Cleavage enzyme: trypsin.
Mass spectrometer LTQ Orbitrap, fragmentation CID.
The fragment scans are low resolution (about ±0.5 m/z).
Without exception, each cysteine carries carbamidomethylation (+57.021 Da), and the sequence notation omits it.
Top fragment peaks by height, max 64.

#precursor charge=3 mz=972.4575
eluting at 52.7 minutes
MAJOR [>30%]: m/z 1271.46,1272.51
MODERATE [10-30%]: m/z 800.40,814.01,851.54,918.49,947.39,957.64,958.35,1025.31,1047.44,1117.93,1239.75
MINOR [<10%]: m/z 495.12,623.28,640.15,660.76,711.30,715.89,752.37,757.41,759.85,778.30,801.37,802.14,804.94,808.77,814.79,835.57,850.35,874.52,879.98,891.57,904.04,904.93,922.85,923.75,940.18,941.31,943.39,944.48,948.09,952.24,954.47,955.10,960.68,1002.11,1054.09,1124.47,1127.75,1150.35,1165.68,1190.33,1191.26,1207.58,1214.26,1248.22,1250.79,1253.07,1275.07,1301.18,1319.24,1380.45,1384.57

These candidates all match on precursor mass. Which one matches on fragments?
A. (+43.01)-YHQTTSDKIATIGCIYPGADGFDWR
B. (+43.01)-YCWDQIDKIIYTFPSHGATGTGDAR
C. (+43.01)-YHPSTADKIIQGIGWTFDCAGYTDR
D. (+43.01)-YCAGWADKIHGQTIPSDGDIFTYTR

Candidate D: (+43.01)-YCAGWADKIHGQTIPSDGDIFTYTR. Matched ions (b and y): 7 for A, 3 for B, 3 for C and 14 for D.

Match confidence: 0.85
Fragment assignments: b4 495.12; b10^2+ 623.28; b12^2+ 715.89; b6 752.37; b13-18^2+ 757.41; y6 800.40; y6 M+1 801.37; b14-18^2+ 814.01; y16^2+ 904.93; y8-18 954.47; y18^2+ 1025.31; y20^2+ 1117.93; y22^2+ 1239.75; y11 1271.46; y11 M+1 1272.51; y23^2+ 1275.07; y12 1384.57